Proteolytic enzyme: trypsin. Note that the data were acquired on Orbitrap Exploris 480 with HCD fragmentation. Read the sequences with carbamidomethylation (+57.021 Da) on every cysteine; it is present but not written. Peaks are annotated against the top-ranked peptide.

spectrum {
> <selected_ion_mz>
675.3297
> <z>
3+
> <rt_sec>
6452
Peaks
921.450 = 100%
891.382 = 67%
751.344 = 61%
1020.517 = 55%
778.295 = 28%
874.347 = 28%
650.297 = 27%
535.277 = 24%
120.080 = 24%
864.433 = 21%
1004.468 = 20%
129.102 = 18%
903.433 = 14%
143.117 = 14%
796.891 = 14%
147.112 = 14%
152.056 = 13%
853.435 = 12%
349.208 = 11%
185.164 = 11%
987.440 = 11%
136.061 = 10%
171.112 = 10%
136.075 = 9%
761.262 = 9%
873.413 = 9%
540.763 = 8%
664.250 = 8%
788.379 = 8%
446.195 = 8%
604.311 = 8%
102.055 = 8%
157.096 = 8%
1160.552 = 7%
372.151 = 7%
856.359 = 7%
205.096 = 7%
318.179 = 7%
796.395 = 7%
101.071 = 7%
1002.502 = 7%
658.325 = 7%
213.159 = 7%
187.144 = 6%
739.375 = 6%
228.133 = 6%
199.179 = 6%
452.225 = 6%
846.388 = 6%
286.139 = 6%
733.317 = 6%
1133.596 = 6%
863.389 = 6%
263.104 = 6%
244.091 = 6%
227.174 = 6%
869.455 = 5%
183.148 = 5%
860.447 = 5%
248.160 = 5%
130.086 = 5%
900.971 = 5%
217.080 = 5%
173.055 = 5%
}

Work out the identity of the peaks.
y9 at 921.450, b8 at 891.382, y7 at 751.344, y10 at 1020.517, b7 at 778.295, b8-NH3 at 874.347, y6 at 650.297, y5 at 535.277, y8 at 864.433, b9 at 1004.468, y1-H2O at 129.102, y9-H2O at 903.433, internal GL-CO at 143.117, y1 at 147.112, y3 at 349.208, internal LV-CO at 185.164, b9-NH3 at 987.440, internal GL at 171.112, Y immonium at 136.075, b7-NH3 at 761.262, b6 at 664.250, E immonium at 102.055, internal VG at 157.096, b11 at 1160.552, b4 at 372.151, Q immonium at 101.071, y10-H2O at 1002.502, internal LV at 213.159, internal NL at 228.133, internal LL-CO at 199.179, y9-H2O²⁺ at 452.225, y11 at 1133.596, a8 at 863.389, b3 at 244.091, internal LL at 227.174, y2 at 248.160, y1-NH3 at 130.086, internal TD at 217.080, b2 at 173.055

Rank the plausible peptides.
N(+0.98)GAQYENLLVGLTDGETTK 95%

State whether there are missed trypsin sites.
No.

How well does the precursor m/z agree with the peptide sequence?
That is an error of -3.6 ppm, since the calculated m/z is 675.3321.